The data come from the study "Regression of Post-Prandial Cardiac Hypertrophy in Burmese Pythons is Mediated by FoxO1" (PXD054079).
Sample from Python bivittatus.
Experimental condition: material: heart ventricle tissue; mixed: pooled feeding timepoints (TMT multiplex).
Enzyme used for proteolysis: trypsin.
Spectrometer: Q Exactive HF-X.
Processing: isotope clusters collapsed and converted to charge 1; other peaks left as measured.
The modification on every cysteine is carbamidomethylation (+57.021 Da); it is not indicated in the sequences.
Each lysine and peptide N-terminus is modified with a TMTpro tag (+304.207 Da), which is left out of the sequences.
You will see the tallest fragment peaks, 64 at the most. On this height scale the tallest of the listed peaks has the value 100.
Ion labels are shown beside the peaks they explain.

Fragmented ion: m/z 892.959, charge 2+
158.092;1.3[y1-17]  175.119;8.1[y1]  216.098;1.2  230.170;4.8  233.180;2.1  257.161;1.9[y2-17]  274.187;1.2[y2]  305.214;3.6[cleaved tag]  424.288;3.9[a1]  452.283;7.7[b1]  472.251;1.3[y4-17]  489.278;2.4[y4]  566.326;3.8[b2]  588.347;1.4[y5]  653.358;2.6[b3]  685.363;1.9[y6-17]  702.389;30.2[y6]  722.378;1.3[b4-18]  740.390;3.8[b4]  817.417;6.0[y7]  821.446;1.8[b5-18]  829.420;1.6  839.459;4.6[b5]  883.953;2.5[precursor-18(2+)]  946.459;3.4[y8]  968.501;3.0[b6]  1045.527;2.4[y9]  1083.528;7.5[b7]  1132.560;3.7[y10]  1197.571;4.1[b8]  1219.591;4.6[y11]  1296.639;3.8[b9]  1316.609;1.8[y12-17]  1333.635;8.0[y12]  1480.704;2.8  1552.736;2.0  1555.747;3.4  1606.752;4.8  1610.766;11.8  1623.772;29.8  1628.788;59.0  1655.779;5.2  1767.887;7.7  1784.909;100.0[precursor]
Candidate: FNSSVEDNVSQVR (confidence 99%)
Mods: only the fixed ones
Formula: C69[13C]7H122N20[15N]2O27
Backbone bonds with an ion: 11 of 12
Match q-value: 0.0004
Neutral mass: 1783.903 Da
Order taken from the database: S10-Q11